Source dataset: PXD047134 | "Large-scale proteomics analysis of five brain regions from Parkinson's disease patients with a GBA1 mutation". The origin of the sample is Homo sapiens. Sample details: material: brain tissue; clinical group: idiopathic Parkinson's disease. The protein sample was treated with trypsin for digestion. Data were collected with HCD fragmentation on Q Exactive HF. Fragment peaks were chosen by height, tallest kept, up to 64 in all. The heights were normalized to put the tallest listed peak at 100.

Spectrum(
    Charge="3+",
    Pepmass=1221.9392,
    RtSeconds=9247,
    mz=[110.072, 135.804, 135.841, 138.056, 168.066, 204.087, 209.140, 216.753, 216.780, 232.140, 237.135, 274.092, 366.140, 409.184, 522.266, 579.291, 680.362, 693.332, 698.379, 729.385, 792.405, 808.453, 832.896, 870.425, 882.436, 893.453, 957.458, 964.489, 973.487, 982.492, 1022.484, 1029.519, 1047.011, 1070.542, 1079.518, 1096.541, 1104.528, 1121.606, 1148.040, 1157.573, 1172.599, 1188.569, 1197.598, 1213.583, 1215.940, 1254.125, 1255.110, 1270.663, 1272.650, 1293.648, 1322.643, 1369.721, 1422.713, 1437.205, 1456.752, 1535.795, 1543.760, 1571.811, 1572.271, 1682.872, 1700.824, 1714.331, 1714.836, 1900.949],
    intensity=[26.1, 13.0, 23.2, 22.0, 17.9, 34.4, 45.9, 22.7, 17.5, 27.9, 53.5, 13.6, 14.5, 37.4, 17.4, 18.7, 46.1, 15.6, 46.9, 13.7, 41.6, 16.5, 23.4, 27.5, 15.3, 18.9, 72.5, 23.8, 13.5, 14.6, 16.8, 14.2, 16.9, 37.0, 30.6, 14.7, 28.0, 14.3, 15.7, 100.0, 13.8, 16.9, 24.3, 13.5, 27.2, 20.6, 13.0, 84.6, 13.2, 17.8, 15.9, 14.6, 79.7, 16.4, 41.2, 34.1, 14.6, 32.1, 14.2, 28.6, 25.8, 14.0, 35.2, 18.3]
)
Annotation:
1157.573	y11
1270.663	y12
957.458	y9
237.135	b2
698.379	y6
209.140	a2
792.405	b8
1456.752	y14
409.184	b4
1070.542	y10
1714.836	y34^2+ isotope
1571.811	y15
1079.518	b11
1104.528	b22^2+
232.140	y2
870.425	y8
1215.940	prec-H2O^3+
110.072	H immonium
1700.824	y16
1197.598	b24^2+
964.489	b10
832.896	b17^2+
1254.125	b25^2+
893.453	b9
579.291	b6
1900.949	y18
522.266	b5
1188.569	b24-H2O^2+
1047.011	b21^2+
1322.643	b13
1148.040	b23^2+
693.332	b7
882.436	b18^2+
1369.721	y13
982.492	b20^2+
1543.760	b31-NH3^2+
1714.331	y34^2+
973.487	b20-H2O^2+
Best match: HVGDLGNVTADKDGVADVSIEDSVISLSGDHCIIGR [confident]
Modified residues: none
Molecular formula: C153H251N45O57S
Monoisotopic mass: 3662.7846 Da
Intensity explained: 67%
Cleavages seen: 23 of 35
Taxon: Homo sapiens
Observed mass: 3662.796 Da
Stretches of unproven order: H1-V2, G3-D4, K12-D13, G14-D17, S19-I20, G29-D30, H31-I34, G35-R36